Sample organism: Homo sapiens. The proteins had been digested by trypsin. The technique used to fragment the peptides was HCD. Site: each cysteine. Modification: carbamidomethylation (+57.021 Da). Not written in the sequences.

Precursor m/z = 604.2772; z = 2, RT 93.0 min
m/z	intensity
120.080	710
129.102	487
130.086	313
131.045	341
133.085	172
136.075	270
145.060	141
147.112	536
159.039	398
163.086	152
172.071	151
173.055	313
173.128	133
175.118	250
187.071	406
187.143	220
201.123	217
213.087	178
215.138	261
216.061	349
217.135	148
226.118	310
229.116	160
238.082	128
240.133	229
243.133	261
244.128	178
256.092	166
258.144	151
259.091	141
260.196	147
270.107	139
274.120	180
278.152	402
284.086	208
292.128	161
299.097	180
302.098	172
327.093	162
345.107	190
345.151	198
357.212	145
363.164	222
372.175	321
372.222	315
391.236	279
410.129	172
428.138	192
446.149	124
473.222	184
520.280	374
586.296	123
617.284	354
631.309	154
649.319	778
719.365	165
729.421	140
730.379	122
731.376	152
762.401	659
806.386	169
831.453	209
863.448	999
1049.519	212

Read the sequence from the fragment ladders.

The precursor appears at m/z 604.2772 with charge 2+; its neutral mass is 1206.540 Da.

The y series goes from the C-terminus, and its starting value is water plus a proton (19.018):
y1 147.112: +128.094 = K
y2 278.152: +131.040 = M
y3 391.236: +113.084 = L/I
y4 520.280: +129.044 = E
y5 649.319: +129.039 = E
y6 762.401: +113.082 = L/I
y7 863.448: +101.047 = T
y ion 1049.519: +186.071 = tentatively W, or A + D, or E + G, order unknown
Mass difference, last y ion to MH+: 158.03 = D with the terminal +43.01

b ions, from the N-terminus, starting at a proton (1.007):
b1 159.039: +158.032 = D with the terminal +43.01
b2 216.061: +57.022 = G
b3 345.107: +129.046 = E
b4 446.149: +101.042 = T

The match is [Carbamyl]-DGETLEELMK (calculated mass 1206.544 Da). Note that the steps do not separate L from I.

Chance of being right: 0.99
Peak annotations: 129.10 y1-H2O, 130.09 y1-NH3, 131.05 a1, 147.11 y1, 159.04 b1, 216.06 b2, 278.15 y2, 327.09 b3-H2O, 345.11 b3, 372.18 int(LEE), 391.24 y3, 428.14 b4-H2O, 446.15 b4, 473.22 int(ETLE), 520.28 y4, 631.31 y5-H2O, 649.32 y5, 762.40 y6, 863.45 y7, 1049.52 y9